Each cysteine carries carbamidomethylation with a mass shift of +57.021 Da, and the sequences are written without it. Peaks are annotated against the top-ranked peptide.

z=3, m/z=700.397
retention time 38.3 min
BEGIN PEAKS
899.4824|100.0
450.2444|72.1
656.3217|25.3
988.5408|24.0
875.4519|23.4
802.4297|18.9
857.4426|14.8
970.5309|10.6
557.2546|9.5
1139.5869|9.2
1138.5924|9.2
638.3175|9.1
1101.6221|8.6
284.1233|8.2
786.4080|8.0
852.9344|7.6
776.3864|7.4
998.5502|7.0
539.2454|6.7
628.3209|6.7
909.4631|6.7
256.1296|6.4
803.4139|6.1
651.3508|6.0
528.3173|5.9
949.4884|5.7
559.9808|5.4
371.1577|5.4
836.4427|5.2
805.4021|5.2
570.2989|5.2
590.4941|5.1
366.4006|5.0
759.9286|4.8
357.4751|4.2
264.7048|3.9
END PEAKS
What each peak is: y8+ = 802.4297, y9+ = 899.4824, y9++ = 450.2444, y10+ = 998.5502, b7+ = 776.3864, b8+ = 875.4519, b9+ = 988.5408, b10+ = 1101.6221, b5-H2O+ = 528.3173, b8-H2O+ = 857.4426, b9-H2O+ = 970.5309, int. PGE = 284.1233, int. PGES = 371.1577, int. PGESSV = 557.2546
Proposed peptide: LALTFDDVLLVPGESSVVPK
Assignment confidence: probable, 90%
Next best: none found
Elemental formula: C97H159N21O30
Bond coverage: 6 of 19
Protein: Inosine-5'-monophosphate dehydrogenase (guaB, A0AAE6G7N4)
Organism: Myxococcus xanthus
Precursor neutral mass: 2098.169 Da

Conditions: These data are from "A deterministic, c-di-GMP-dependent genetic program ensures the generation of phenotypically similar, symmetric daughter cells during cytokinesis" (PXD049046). Sampled organism(s): Myxococcus xanthus. The sample: material: cells; treatment: biotin 100 µM and cephalexin 35 µg/ml; time: 4 h; medium: 1% CTT liquid medium; extract: streptavidin enrichment of biotinylated proteins, on-bead tryptic digest. Proteins were digested with trypsin. The spectra come from Orbitrap Exploris 480, and fragmentation was by HCD.